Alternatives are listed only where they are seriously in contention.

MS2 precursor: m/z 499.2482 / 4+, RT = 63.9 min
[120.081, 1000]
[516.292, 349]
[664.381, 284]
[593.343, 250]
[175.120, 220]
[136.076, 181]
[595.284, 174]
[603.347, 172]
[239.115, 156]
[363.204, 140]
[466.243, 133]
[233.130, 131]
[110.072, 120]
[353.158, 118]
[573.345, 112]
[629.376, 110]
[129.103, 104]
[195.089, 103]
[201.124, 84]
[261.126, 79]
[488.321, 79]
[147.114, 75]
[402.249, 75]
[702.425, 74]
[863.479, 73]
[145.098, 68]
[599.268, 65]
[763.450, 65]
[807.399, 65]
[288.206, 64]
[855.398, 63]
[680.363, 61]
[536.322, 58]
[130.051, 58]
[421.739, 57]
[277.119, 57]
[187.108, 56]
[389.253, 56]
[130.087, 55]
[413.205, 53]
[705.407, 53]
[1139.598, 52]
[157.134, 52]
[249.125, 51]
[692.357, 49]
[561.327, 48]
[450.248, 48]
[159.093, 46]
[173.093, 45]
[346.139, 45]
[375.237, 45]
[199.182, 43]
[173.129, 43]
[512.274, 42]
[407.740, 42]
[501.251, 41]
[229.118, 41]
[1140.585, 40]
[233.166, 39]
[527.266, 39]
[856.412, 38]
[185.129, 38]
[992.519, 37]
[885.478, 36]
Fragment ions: y1 +R 175.120, y2 +L 288.206, y3 +N 402.249, y4 +N 516.292, y5 +I 629.376, y7 +SF 863.479, y8 +E 992.519, y9 +F 1139.598, b2 +TH 239.115, b3 +N 353.158, b4 +L 466.243, b5 +E 595.284, b7 +PY 855.398, PY-28 internal 233.130, FE-28 internal 249.125, PY internal 261.126, FE internal 277.119, immonium H 110.072, immonium F 120.081, immonium Y 136.076
Likeliest peptide: THNLEPYFESFINNLR
Match confidence: almost certain
Modifications: none
Share of listed intensity explained: 51%
Bonds covered: 12 of 15
Measured neutral mass: 1992.964 Da
Residues whose order the peaks leave open: T1-H2, P6-Y7, S10-F11

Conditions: For digestion, trypsin was used. How were the ions fragmented? By HCD.